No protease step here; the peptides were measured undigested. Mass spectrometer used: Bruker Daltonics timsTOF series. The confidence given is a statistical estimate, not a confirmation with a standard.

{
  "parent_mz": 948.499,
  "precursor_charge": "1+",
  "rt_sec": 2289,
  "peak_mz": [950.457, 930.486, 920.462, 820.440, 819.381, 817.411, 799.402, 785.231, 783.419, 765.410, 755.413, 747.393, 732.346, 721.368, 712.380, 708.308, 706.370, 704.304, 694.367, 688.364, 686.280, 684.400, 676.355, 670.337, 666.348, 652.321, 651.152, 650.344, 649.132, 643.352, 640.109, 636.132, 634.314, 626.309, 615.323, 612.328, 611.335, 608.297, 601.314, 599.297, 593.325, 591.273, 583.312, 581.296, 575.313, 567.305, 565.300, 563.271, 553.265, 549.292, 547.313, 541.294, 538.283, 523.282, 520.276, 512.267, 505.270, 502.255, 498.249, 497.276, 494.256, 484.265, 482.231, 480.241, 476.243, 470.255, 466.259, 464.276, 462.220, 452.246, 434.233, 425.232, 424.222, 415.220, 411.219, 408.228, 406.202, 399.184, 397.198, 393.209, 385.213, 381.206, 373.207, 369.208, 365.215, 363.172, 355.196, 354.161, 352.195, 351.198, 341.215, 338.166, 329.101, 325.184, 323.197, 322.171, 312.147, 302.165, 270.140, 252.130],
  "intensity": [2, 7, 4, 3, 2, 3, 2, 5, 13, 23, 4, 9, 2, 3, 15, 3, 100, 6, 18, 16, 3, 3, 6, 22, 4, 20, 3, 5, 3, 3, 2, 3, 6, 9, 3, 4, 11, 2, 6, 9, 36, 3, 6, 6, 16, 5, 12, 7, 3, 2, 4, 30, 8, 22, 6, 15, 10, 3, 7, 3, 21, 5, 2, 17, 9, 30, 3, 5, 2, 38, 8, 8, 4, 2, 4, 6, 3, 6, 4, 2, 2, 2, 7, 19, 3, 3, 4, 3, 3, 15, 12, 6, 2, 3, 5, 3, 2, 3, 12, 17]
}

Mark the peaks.
252.130,int PAT-H2O
270.140,int PAT
302.165,int TVT
338.166,y3
369.208,int PATV
373.207,int ATVT
393.209,b4-H2O
411.219,b4
470.255,int PATVT
484.265,a5
494.256,b5-H2O
512.267,b5
520.276,y5-H2O
538.283,y5
541.294,int PATVTA
593.325,b6-H2O
611.335,b6
612.328,b6 iso1
688.364,y7-H2O
694.367,b7-H2O
706.370,y7
712.380,b7
755.413,a8
765.410,b8-H2O
783.419,b8
930.486,prec-H2O

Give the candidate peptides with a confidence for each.
EIPATVTAF (confident, 99%)

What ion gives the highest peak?
At m/z 706.370 the ion is y7, which denotes the last 7 residues (PATVTAF), charge 1+.

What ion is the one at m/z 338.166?
The signal at m/z 338.166 is annotated y3: the last 3 residues (TAF), charge 1+.

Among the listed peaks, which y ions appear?
y3, y5 and y7.

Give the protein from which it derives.
Beta-adducin (ADD2, P35612), residues 399 to 407; it is shared, with other genes numbering 1.